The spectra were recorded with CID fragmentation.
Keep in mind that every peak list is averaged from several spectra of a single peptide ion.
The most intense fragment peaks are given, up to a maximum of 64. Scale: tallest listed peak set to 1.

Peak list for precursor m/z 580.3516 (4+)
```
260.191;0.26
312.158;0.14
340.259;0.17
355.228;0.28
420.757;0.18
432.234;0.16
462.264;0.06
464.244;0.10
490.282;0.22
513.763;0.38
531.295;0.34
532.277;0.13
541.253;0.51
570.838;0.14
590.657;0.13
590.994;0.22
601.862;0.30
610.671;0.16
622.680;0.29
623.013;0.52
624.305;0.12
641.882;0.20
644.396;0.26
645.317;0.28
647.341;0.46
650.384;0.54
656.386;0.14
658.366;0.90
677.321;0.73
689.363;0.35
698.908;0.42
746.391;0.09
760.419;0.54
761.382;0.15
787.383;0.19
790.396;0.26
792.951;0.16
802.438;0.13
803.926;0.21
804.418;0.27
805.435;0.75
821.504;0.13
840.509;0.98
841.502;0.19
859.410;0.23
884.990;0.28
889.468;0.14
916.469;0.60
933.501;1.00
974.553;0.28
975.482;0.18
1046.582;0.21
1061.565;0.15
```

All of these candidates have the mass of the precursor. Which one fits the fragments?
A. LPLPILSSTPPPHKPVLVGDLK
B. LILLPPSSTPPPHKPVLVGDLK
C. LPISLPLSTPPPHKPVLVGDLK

B fits best. Per candidate, the matched b and y ions number 11 for A, 16 for B and 11 for C.

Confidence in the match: confident, 99%
Peak identities:
ion	m/z
y2	260.191
y4	432.234
y5	531.295
y6	644.396
y8	840.509
y8++	420.757
y11++	601.862
y12++	650.384
y13++	698.908
y15++	792.951
y17++	884.990
y18++	933.501
y18+++	622.680
y20++	1046.582
b3	340.259
b8	821.504
y12-NH3++	641.882
internal PPHKPV	656.386
y18+++ iso1	623.013
y8 iso1	841.502